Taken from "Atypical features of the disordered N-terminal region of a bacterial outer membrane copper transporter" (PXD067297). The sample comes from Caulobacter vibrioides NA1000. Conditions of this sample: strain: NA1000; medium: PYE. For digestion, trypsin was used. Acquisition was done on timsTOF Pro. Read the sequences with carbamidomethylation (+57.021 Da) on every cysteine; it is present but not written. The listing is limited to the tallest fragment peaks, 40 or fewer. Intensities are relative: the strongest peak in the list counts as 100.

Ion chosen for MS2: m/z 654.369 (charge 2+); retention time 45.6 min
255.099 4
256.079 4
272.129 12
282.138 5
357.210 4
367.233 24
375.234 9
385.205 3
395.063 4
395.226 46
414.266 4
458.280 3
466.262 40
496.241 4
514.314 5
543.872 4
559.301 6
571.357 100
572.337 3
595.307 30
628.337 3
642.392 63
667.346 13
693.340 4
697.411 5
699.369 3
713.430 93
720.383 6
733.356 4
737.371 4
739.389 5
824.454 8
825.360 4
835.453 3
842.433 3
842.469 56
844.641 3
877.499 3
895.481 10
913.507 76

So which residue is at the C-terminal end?
R, that is, arginine.

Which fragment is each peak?
m/z 375.234: y3
m/z 571.357: y5
m/z 642.392: y6
m/z 713.430: y7
m/z 842.469: y8
m/z 913.507: y9
m/z 395.226: b4
m/z 466.262: b5
m/z 595.307: b6
m/z 737.371: b8
m/z 824.454: y8-H2O
m/z 367.233: a4
m/z 385.205: int ALAE

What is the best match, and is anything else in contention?
[Gln->pyro-Glu]-QVALAEAAPVSLR
How sure: almost certain

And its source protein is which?
Glycosyltransferase hfsG (hfsG, A0A0H3C998), residues 281 to 293.

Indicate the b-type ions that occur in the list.
b4, b5, b6 and b8.